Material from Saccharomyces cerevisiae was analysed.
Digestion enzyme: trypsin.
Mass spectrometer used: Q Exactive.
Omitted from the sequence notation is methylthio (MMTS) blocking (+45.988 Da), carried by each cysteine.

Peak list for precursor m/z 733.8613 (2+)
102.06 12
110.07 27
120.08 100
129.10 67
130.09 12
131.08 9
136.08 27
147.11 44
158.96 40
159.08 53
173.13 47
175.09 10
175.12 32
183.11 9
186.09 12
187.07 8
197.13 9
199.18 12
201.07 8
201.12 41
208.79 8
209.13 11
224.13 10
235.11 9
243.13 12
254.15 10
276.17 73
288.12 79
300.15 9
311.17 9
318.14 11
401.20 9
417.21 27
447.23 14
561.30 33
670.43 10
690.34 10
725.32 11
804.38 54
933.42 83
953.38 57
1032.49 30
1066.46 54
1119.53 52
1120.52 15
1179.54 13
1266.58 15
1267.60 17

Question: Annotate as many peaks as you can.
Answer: y1 +R (175.12), y2 +T (276.17), y5 +GLD (561.30), y6 +E (690.34), y7 +N (804.38), y8 +E (933.42), y9 +V (1032.49), y10 +S (1119.53), y11 +F (1266.58), b2 +VT (201.12), b2-18 (183.11), b4-18 (417.21), a2 (173.13), int EG-28 (159.08), int EG (187.07), int FS (235.11), int EGL (300.15), Imm-E (102.06), Imm-F (120.08)

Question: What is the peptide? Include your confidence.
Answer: VTFSVENEGLDTR (confidence 0.99)

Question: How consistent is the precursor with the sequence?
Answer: We calculate m/z 733.8597, so the error is +2.2 ppm.